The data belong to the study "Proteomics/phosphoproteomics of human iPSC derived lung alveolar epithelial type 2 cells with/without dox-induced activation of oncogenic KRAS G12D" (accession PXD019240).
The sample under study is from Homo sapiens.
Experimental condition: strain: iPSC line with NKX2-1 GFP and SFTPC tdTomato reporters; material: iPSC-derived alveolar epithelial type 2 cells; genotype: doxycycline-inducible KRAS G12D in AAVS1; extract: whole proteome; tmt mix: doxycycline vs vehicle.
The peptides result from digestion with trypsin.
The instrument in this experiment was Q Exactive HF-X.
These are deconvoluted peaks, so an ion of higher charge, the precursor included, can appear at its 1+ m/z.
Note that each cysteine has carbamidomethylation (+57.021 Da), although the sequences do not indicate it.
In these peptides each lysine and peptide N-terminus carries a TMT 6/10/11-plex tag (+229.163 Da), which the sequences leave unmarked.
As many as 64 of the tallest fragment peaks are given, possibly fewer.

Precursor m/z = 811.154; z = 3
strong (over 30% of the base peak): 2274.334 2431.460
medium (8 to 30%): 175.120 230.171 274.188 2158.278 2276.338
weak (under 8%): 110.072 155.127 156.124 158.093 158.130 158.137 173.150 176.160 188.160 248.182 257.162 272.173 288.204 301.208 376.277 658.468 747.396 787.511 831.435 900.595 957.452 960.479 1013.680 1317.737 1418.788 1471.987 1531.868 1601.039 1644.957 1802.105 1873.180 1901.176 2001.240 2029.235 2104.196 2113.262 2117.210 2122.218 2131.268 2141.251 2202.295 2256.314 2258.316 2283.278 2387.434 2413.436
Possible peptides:
1. AKEILTKESNVQEVR: 99%
PTMs: only the fixed ones
Calculated monoisotopic mass: 2430.4415 Da
Cleavages seen: 13 of 14
Measured neutral mass: 2430.440 Da
Order not fixed by the main ion series: S9-N10
Fragment ions:
2431.46 p
230.17 intact tag
274.19 y2
175.12 y1
2158.28 b13
2029.24 b12
1802.11 b10
787.51 b3
1901.18 b11
831.44 y7
900.60 b4
1013.68 b5
1531.87 y11
2141.25 b13-NH3
1317.74 y9
1418.79 y10
2131.27 y14
1644.96 y12
158.09 y1-NH3
301.21 b1
2001.24 a12
960.48 y8
2113.26 y14-H2O
1873.18 a11
1601.04 b8
1471.99 b7
257.16 y2-NH3
658.47 b2